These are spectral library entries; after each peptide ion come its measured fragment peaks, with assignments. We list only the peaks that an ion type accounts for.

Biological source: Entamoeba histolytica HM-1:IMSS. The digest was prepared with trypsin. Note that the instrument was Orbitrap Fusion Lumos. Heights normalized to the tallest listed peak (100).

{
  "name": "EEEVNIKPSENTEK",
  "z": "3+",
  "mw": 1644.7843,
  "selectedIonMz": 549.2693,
  "data": [[231.097, 18, "a2"], [241.082, 33, "b2-H2O"], [259.093, 5, "b2"], [325.150, 9, "internal-EVN-H2O"], [343.160, 13, "internal-EVN"], [370.125, 18, "b3-H2O"], [402.691, 9, "y7^2+"], [466.738, 19, "y8^2+"], [491.246, 5, "y4"], [571.790, 6, "y10-NH3^2+"], [580.302, 23, "y10^2+"], [629.833, 13, "y11^2+"], [685.351, 5, "y12-H2O^2+"], [694.354, 10, "y12^2+"], [707.317, 10, "y6"], [786.365, 10, "y7-H2O"], [804.372, 100, "y7"], [932.467, 19, "y8"]]
}
Match confidence: almost certain

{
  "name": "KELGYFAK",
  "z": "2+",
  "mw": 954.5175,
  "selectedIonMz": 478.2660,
  "data": [[101.107, 8, "a1"], [102.055, 5, "immonium E"], [120.081, 38, "immonium F"], [129.102, 100, "y1-H2O"], [130.086, 25, "y1-NH3"], [136.076, 23, "immonium Y"], [147.113, 36, "y1"], [200.139, 5, "y2-H2O"], [201.124, 3, "y2-NH3"], [218.150, 20, "y2"], [230.150, 2, "a2"], [240.134, 13, "b2-H2O"], [241.118, 8, "b2-NH3"], [258.144, 5, "b2"], [300.155, 4, "internal-ELG"], [334.176, 9, "internal-LGY"], [365.218, 15, "y3"], [368.160, 7, "internal-GYF"], [371.229, 2, "b3"], [439.197, 5, "internal-GYFA"], [463.220, 4, "internal-ELGY"], [469.753, 12, "p-NH3^2+"], [481.245, 3, "internal-LGYF"], [528.283, 6, "y4"], [574.289, 4, "b5-NH3"], [585.303, 16, "y5"], [591.314, 7, "b5"], [698.386, 37, "y6"], [710.387, 2, "a6"], [721.355, 3, "b6-NH3"], [738.383, 6, "b6"], [809.418, 12, "b7"], [827.428, 39, "y7"]]
}
Match confidence: almost certain

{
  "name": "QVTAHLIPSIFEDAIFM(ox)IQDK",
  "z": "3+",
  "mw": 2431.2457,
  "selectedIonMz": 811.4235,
  "data": [[173.128, 8, "internal-VT-CO"], [183.113, 8, "internal-VT-H2O"], [185.092, 15, "internal-PS"], [200.140, 14, "a2"], [201.124, 9, "internal-VT"], [228.134, 10, "b2"], [242.150, 7, "internal-IQ"], [249.123, 13, "internal-FE-CO"], [262.140, 22, "y2"], [277.118, 20, "internal-FE"], [280.166, 15, "internal-IPS-H2O"], [295.111, 14, "internal-FM(ox)"], [298.176, 12, "internal-IPS"], [316.114, 8, "internal-EDA"], [372.188, 14, "y3-H2O"], [373.171, 15, "y3-NH3"], [390.200, 19, "y3"], [392.146, 29, "internal-FED"], [408.195, 13, "internal-IFM(ox)"], [463.183, 9, "internal-FEDA"], [465.264, 12, "b9-H2O^2+"], [503.283, 29, "y4"], [519.267, 8, "b5-H2O"], [520.251, 12, "b5-NH3"], [537.278, 13, "b5"], [574.285, 7, "internal-PSIFE"], [586.320, 14, "y5-CH4SO"], [632.353, 12, "b6-H2O"], [633.338, 24, "b6-NH3"], [650.312, 16, "y5"], [689.313, 32, "internal-PSIFED"], [717.377, 7, "b13-H2O^2+"], [733.387, 43, "y6-CH4SO"], [745.435, 25, "b7-H2O"], [746.421, 43, "b7-NH3"], [761.899, 7, "b14^2+"], [763.446, 100, "b7"], [797.385, 81, "y6"], [846.472, 18, "y7-CH4SO"], [910.469, 34, "y7"], [917.512, 14, "y8-CH4SO"], [929.521, 22, "b9-H2O"], [947.532, 26, "b9"], [981.505, 19, "y8"], [1032.529, 21, "y9-CH4SO"], [1042.606, 18, "b10-H2O"], [1060.613, 31, "b10"], [1096.533, 27, "y9"], [1161.577, 12, "y10-CH4SO"], [1225.577, 18, "y10"], [1308.642, 8, "y11-CH4SO"], [1372.643, 10, "y11"]]
}
Match confidence: almost certain

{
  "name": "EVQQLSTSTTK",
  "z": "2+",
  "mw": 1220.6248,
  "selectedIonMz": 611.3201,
  "data": [[129.102, 40, "y1-H2O"], [130.086, 22, "y1-NH3"], [147.113, 21, "y1"], [201.123, 52, "a2"], [211.107, 30, "b2-H2O"], [229.119, 27, "b2"], [339.166, 25, "b3-H2O"], [436.239, 27, "y4"], [488.258, 48, "y9-H2O^2+"], [537.287, 28, "y5"], [624.319, 100, "y6"], [737.405, 65, "y7"], [847.445, 24, "y8-H2O"], [848.434, 39, "y8-NH3"], [865.460, 47, "y8"], [993.521, 22, "y9"]]
}
Match confidence: almost certain

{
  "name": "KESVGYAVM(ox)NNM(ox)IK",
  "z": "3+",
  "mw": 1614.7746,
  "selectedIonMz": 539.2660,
  "data": [[217.081, 12, "internal-ES"], [230.150, 7, "a2"], [240.134, 8, "b2-H2O"], [258.144, 14, "b2"], [260.197, 11, "y2"], [262.086, 12, "internal-M(ox)N"], [292.130, 9, "internal-GYA"], [376.128, 13, "internal-M(ox)NN"], [407.193, 8, "internal-SVGY"], [407.233, 8, "y3"], [409.216, 13, "y7-CH4SO^2+"], [441.215, 8, "y7^2+"], [457.277, 7, "y4-CH4SO"], [501.267, 38, "b5"], [521.276, 23, "y4"], [523.164, 7, "internal-M(ox)NNM(ox)"], [571.321, 30, "y5-CH4SO"], [618.291, 12, "y5-NH3"], [635.318, 46, "y5"], [646.314, 7, "b6-H2O"], [664.330, 67, "b6"], [707.374, 18, "a7"], [717.354, 12, "b7-H2O"], [718.355, 85, "y6-CH4SO"], [735.367, 100, "b7"], [765.331, 8, "y6-NH3"], [782.352, 67, "y6"], [817.423, 24, "y7-CH4SO"], [834.439, 29, "b8"], [881.421, 14, "y7"]]
}
Match confidence: almost certain